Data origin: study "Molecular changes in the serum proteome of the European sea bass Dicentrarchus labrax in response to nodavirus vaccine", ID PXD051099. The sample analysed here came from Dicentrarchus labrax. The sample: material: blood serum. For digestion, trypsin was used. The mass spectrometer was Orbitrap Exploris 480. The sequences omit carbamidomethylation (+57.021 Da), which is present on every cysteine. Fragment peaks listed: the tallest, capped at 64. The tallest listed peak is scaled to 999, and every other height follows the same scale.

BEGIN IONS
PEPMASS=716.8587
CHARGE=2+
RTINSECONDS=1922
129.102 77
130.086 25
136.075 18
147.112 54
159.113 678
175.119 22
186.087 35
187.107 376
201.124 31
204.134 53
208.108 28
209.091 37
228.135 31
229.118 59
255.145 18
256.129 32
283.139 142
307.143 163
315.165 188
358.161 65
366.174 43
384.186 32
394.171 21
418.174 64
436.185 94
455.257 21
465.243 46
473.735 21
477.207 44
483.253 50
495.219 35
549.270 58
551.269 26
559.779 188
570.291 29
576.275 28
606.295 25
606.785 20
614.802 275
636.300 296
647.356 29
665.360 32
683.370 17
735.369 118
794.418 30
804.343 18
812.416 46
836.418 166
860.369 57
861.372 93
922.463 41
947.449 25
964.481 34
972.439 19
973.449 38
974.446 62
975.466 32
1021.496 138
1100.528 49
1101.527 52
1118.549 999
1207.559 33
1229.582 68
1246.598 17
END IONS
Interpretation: SVQPGQTVSIECK
Certainty: very high
Runners-up: none
Modified residues: only the fixed ones | Molecular formula: C59H101N17O22S | Monoisotopic mass: 1431.7028 Da | Intensity explained: 80% | Bond coverage: 11 of 12
Peak annotations:
- 1118.549: y10
- 159.113: a2
- 187.107: b2
- 636.300: y5
- 614.802: y11-H2O++
- 559.779: y10++
- 315.165: b3
- 836.418: y7
- 307.143: y2
- 283.139: internal QPG
- 1021.496: y9
- 735.369: y6
- 436.185: y3
- 129.102: y1-H2O
- 1229.582: y11-NH3
- 418.174: y3-H2O
- 549.270: y4
- 147.112: y1
- 1101.527: y10-NH3
- 483.253: internal PGQTV
- 1100.528: y10-H2O
- 186.087: internal GQ
- 964.481: y8
- 384.186: internal PGQT
- 201.124: internal TV
- 228.135: internal VQ
- 570.291: internal PGQTVS
- 551.269: y10-NH3++
- 130.086: y1-NH3
- 947.449: y8-NH3
- 473.735: y8-H2O++
- 1246.598: y11